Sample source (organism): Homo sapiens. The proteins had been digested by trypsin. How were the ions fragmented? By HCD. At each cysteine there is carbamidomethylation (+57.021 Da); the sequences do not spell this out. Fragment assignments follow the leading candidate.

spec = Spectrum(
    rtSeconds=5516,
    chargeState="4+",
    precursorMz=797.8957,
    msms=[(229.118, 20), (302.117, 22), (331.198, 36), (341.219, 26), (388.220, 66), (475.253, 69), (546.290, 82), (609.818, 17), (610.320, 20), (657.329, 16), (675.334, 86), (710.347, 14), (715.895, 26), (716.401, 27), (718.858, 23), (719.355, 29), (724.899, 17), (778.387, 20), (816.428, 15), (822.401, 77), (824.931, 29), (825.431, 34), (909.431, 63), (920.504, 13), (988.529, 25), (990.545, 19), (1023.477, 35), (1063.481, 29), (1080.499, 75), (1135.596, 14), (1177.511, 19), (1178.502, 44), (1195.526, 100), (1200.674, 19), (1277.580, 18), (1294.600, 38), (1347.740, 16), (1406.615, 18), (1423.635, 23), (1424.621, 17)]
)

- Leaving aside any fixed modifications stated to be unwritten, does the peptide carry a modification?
  No reportable modification.

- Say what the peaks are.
  1195.526 = y12, 675.334 = y7, 546.290 = y6, 822.401 = y8, 1080.499 = y11, 475.253 = y5, 388.220 = y4, 909.431 = y9, 1178.502 = y12-NH3, 1294.600 = y13, 331.198 = y3, 1023.477 = y10, 825.431 = b16-H2O++ iso1, 824.931 = b16-H2O++, 1063.481 = y11-NH3, 716.401 = b14-H2O++ iso1, 715.895 = b14-H2O++, 988.529 = b19-H2O++, 1423.635 = y14, 229.118 = VE internal, 990.545 = b10, 1200.674 = b12, 1177.511 = y12-H2O, 1406.615 = y14-NH3, 724.899 = b14++, 1347.740 = b13

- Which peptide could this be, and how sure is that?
  LVSQTGPVHAPIFTMSVEVDGNSFEASGPSK
ID confidence: near certain

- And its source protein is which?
  Interleukin enhancer-binding factor 3 (ILF3, Q12906), residues 420 to 450.

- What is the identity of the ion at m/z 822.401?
  The peak at m/z 822.401 is the ion y8, which here means the last 8 residues (FEASGPSK), charge 1+.

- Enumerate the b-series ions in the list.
  b10, b12, b13 and b14.

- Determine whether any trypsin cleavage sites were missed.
  The peptide contains none.